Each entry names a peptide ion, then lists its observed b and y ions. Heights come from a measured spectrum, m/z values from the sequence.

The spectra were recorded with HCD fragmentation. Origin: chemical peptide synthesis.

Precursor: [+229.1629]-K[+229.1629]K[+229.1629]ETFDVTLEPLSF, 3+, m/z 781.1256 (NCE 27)
166.086   6.0% y1
253.118   19.0% y2
366.202   1.0% y3
463.255   26.0% y4
537.368   1.0% b3(2+)
592.298   1.0% y5
718.939   9.0% b6(2+)
768.474   6.0% b7(2+)
818.997   14.0% b8(2+)
875.540   17.0% b9(2+)
940.061   100.0% b10(2+)
988.587   5.0% b11(2+)
1045.129   12.0% b12(2+)
1088.645   1.0% b13(2+)

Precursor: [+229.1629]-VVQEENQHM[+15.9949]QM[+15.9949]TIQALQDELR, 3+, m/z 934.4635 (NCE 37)
175.119   61.0% y1
288.203   41.0% y2
329.239   53.0% b1
417.246   48.0% y3
428.307   38.0% b2
532.273   12.0% y4
556.366   37.0% b3
597.309   50.0% b8(2+)
660.331   21.0% y5
670.827   21.0% b9(2+)
685.408   42.0% b4
734.856   10.0% b10(2+)
773.415   30.0% y6
814.451   54.0% b5
844.452   42.0% y7
928.494   63.0% b6
972.511   49.0% y8
1056.552   100.0% b7
1085.595   50.0% y9
1186.643   46.0% y10
1193.611   12.0% b8

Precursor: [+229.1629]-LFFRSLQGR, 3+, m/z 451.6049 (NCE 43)
175.119   51.0% y1
232.140   28.0% y2
343.254   100.0% b1
358.712   4.0% y6(2+)
360.199   44.0% y3
397.250   27.0% b4(2+)
432.246   12.0% y7(2+)
440.766   16.0% b5(2+)
473.283   28.0% y4
490.323   86.0% b2
497.308   6.0% b6(2+)
505.780   15.0% y8(2+)
560.315   64.0% y5
589.848   11.0% b8(2+)
637.391   17.0% b3
863.485   7.0% y7

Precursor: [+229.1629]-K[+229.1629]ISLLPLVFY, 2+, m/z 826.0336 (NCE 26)
329.150   7.0% y2
428.218   1.0% y3
507.360   23.0% b5(2+)
555.886   6.0% b6(2+)
612.428   52.0% b7(2+)
638.355   11.0% y5
661.962   100.0% b8(2+)
700.512   1.0% b2
735.497   38.0% b9(2+)
751.439   1.0% y6
787.544   1.0% b3
900.628   4.0% b4
1013.712   32.0% b5
1223.849   7.0% b7
1322.918   11.0% b8

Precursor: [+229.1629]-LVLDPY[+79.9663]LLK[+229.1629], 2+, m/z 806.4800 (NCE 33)
343.254   21.0% b1
376.276   19.0% y1
442.323   25.0% b2
471.767   3.0% y5(2+)
489.360   5.0% y2
555.407   19.0% b3
602.444   3.0% y3
670.434   100.0% b4
942.526   73.0% y5
1057.553   10.0% y6
1123.600   1.0% b7
1170.637   7.0% y7
1236.684   2.0% b8
1269.706   5.0% y8

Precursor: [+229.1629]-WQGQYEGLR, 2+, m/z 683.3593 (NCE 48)
175.119   100.0% y1
288.203   5.0% y2
345.224   42.0% y3
416.250   35.0% b1
474.267   3.0% y4
544.308   18.0% b2
601.330   15.0% b3
637.330   3.0% y5
729.388   17.0% b4
765.389   1.0% y6
822.410   3.0% y7
892.451   2.0% b5
950.469   2.0% y8
1021.494   1.0% b6

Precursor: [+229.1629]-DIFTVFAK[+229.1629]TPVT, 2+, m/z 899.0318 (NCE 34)
219.134   2.0% y2
316.187   14.0% y3
345.197   100.0% b1
417.234   7.0% y4
458.281   53.0% b2
605.350   35.0% b3
690.918   71.0% b8(2+)
706.397   30.0% b4
726.937   2.0% y11(2+)
741.442   88.0% b9(2+)
774.492   12.0% y5
789.968   3.0% b10(2+)
805.466   24.0% b5
839.503   38.0% b11(2+)
845.529   12.0% y6
952.534   15.0% b6
992.598   15.0% y7
1023.571   10.0% b7
1091.666   6.0% y8
1192.714   6.0% y9
1339.782   6.0% y10
1380.829   2.0% b8
1452.866   2.0% y11
1481.877   1.0% b9

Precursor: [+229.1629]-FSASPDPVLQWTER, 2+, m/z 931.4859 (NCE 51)
175.119   88.0% y1
304.162   16.0% y2
377.239   95.0% b1
405.209   11.0% y3
464.271   100.0% b2
466.253   3.0% y7(2+)
535.308   55.0% b3
591.289   9.0% y4
622.340   61.0% b4
719.347   4.0% y5
832.431   3.0% y6
834.419   65.0% b6
931.472   2.0% b7
1028.552   15.0% y8
1030.541   2.0% b8

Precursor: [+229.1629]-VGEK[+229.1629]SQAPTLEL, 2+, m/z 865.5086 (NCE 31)
261.145   4.0% y2
329.239   25.0% b1
374.229   4.0% y3
386.260   3.0% b2
475.276   1.0% y4
515.303   13.0% b3
544.329   45.0% b6(2+)
572.329   33.0% y5
579.848   98.0% b7(2+)
628.374   14.0% b8(2+)
643.366   7.0% y6
678.898   81.0% b9(2+)
735.440   70.0% b10(2+)
799.961   100.0% b11(2+)
858.457   2.0% y8
872.561   4.0% b4
959.593   3.0% b5
1087.651   14.0% b6
1158.688   25.0% b7
1215.715   3.0% y9
1356.789   1.0% b9
1401.779   5.0% y11
1469.873   1.0% b10

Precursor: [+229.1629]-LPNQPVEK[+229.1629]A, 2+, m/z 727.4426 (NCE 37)
343.254   100.0% b1
386.742   3.0% y5(2+)
440.307   3.0% b2
447.313   21.0% y2
554.350   7.0% b3
556.319   7.0% y8(2+)
576.355   18.0% y3
675.424   5.0% y4
682.409   17.0% b4
682.919   6.0% b8(2+)
772.477   60.0% y5
878.530   2.0% b6
900.535   6.0% y6
1007.572   3.0% b7
1014.578   5.0% y7
1111.631   51.0% y8

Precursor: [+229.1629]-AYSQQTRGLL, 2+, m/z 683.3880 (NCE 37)
132.102   6.8% y1
245.186   9.5% y2
301.207   100.0% b1
302.207   8.1% y3
458.309   10.8% y4
464.271   39.2% b2
532.788   60.8% b7(2+)
533.288   33.8% y9(2+)
551.303   32.4% b3
559.356   9.5% y5
561.299   23.0% b8(2+)
617.841   28.4% b9(2+)
679.361   51.4% b4
687.415   12.2% y6
807.420   41.9% b5
815.473   8.1% y7
902.505   31.1% y8
908.468   18.9% b6
1065.569   48.7% y9

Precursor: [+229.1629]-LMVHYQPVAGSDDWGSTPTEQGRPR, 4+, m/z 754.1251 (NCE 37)
175.119   8.0% y1
272.172   13.0% y2
307.180   3.0% y5(2+)
343.254   9.0% b1
355.715   74.0% b4(2+)
437.246   20.0% b5(2+)
470.752   9.0% y8(2+)
474.295   37.0% b2
485.294   2.0% y4
501.276   41.0% b6(2+)
521.275   3.0% y9(2+)
549.802   4.0% b7(2+)
564.791   3.0% y10(2+)
573.363   100.0% b3
593.302   7.0% y11(2+)
599.336   4.0% b8(2+)
613.353   8.0% y5
634.855   2.0% b9(2+)
663.366   1.0% b10(2+)
686.342   67.0% y12(2+)
710.422   46.0% b4
742.395   2.0% y6
743.855   26.0% y13(2+)
764.395   2.0% b12(2+)
801.369   4.0% y14(2+)
821.908   4.0% b13(2+)
843.443   1.0% y7
844.885   4.0% y15(2+)
873.396   15.0% y16(2+)
908.914   37.0% y17(2+)
940.496   9.0% y8
958.448   13.0% y18(2+)
1001.544   11.0% b6
1006.975   67.0% y19(2+)
1041.544   2.0% y9
1071.004   3.0% y20(2+)
1128.576   2.0% y10
1152.536   3.0% y21(2+)
1185.597   3.0% y11
1371.676   3.0% y12
1486.703   1.0% y13

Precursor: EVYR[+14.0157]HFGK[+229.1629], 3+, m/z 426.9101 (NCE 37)
229.118   5.0% b2
359.216   15.0% y4(2+)
376.276   15.0% y1
433.297   100.0% y2
444.274   13.0% y5(2+)
525.806   55.0% y6(2+)
562.298   12.0% b4
575.340   14.0% y7(2+)
580.366   39.0% y3
699.357   4.0% b5
717.424   9.0% y4

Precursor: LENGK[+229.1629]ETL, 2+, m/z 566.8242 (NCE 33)
132.102   23.0% y1
233.150   39.0% y2
243.134   89.0% b2
445.761   29.0% y6(2+)
510.282   39.0% y7(2+)
771.456   17.0% b5
776.472   46.0% y5
890.514   100.0% y6
900.499   11.0% b6